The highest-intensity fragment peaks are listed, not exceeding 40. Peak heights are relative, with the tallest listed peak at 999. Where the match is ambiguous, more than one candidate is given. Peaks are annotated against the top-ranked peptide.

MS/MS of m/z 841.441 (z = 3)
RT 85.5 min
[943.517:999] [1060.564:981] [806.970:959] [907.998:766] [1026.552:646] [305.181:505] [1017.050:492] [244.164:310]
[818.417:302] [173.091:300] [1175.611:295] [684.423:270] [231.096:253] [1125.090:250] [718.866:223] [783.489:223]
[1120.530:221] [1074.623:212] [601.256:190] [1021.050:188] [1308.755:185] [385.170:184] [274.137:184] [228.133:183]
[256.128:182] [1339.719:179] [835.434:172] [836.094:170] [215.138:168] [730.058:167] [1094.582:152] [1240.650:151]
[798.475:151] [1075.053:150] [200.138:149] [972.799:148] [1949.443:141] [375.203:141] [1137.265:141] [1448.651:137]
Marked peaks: 305.181 = y2, 806.970 = y14^2, 907.998 = y16^2, 943.517 = y17^2, 1017.050 = y18^2, 1060.564 = y19^2, 1125.090 = y20^2, 1175.611 = y21^2, 173.091 = b2, 274.137 = b3, 256.128 = b3-18, 385.170 = b4-18, 835.434 = p-18^3, 231.096 = internal TE
Suggested sequence: TATESFASDPILYRPVAVALDTK[+57.0215]
Assignment confidence: 25%
Could also be: something else, 75%
Measured neutral mass: 2521.301 Da

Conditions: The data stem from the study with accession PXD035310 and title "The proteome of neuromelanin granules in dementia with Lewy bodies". Biological source: Homo sapiens. Exploratory study of the proteome of neuromelanin granules and the surrounding substantia nigra tissue, isolated by laser microdissection from post-mortem brains of dementia with Lewy bodies cases and healthy controls. Global label-free data-dependent proteomics was validated by targeted parallel reaction monitoring. The sample was digested using trypsin. Instrument used: Orbitrap Fusion Lumos. Fragmentation used: HCD.